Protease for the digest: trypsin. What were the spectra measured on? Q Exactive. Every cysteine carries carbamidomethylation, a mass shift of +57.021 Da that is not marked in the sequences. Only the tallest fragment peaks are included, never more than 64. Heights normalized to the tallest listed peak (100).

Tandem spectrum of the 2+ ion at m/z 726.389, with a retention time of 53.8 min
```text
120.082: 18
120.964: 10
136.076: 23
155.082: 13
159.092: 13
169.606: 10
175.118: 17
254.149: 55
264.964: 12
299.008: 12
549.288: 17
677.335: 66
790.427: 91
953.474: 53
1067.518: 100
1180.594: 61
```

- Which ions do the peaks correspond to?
  175.118 y1, 549.288 y4, 677.335 y5, 790.427 y6, 953.474 y7, 1067.518 y8, 1180.594 y9, 155.082 b2-H2O, 254.149 b3-H2O, 136.076 imm Y

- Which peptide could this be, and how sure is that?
  ATVLNYLQTCIR (confidence 0.99)

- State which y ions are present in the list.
  y1, y4, y5, y6, y7, y8 and y9.

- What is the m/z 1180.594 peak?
  Identity of m/z 1180.594: y9 - the last 9 residues (LNYLQTCIR), charge 1+.